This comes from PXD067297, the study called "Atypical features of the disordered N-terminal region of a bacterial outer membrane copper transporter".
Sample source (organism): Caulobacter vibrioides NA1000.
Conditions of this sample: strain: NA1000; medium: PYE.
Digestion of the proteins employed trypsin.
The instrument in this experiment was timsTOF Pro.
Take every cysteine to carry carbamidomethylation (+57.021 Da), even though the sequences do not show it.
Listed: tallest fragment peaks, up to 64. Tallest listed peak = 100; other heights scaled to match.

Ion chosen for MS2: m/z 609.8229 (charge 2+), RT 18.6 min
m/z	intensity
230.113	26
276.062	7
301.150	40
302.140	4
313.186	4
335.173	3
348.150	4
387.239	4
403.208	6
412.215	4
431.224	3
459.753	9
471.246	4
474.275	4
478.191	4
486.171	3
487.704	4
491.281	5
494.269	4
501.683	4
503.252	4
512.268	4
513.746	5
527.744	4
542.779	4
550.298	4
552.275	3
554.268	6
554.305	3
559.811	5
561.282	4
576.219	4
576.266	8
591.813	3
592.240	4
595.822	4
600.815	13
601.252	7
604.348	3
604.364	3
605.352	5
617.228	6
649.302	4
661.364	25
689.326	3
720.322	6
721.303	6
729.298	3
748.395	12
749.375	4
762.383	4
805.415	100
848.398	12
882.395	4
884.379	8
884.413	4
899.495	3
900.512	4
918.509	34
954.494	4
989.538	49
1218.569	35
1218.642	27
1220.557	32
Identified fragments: y5 at 604.348; y6 +G at 661.364; y7 +S at 748.395; y8 +G at 805.415; y8^2 at 403.208; y9 +I at 918.509; y9^2 at 459.753; y10 +A at 989.538; b2 +TQ at 230.113; b3 +A at 301.150; y11-18^2 at 550.298; p-18^2 at 600.815; p at 1218.642; QAI internal at 313.186
Rank 1: TQAIGSGTLSQR (very strong, 99%)
PTMs: none | Formula: C49H87N17O19 | Theoretical neutral mass: 1217.6364 Da | Precursor mass error: -4.2 ppm | Bonds covered: 6 of 11 | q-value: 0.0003 | Source protein: Metallophosphatase related protein (CCNA_03671, A0A0H3CDQ2) | Measured neutral mass: 1217.631 Da | Order not shown by the fragments: T1-Q2, T8-R12